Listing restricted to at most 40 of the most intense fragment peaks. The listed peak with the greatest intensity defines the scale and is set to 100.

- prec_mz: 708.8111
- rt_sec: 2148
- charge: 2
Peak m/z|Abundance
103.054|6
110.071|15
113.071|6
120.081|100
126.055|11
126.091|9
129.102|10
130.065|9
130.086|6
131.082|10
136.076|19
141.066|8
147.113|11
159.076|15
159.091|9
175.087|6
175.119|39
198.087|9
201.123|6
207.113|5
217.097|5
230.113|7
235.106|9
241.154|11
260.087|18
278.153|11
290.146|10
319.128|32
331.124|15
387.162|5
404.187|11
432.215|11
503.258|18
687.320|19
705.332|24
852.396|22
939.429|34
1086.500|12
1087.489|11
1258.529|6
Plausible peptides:
1. ASGDFSFW(+15.99)VNDR | highly likely
Molecular formula: C63H85N17O21; Monoisotopic mass: 1415.6106 Da; Precursor error: -2.1 ppm; Source protein: Larval serum protein 2 (Lsp2, Q24388); Order not fixed by the main ion series: A1-S2, G3-D4
Annotated peaks: 120.081 (imm F); 131.082 (a2); 141.066 (b2-18); 159.076 (b2); 159.091 (imm W); 175.119 (y1); 198.087 (b3-18); 207.113 (internal FS-28); 217.097 (internal FS-18); 235.106 (internal FS); 260.087 (internal SGD); 290.146 (y2); 331.124 (b4); 387.162 (y3-17); 404.187 (y3); 503.258 (y4); 687.320 (y5-18); 705.332 (y5); 852.396 (y6); 939.429 (y7); 1086.500 (y8)

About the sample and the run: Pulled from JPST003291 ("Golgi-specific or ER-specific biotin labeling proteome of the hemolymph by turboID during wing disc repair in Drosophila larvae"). Origin (species): Drosophila melanogaster. Sample details: material: larval hemolymph; genotype: fat body Mgat2-V5-TurboID (Golgi-targeted); treatment: wing disc ablation. Protease: trypsin. Acquired on Q Exactive with HCD.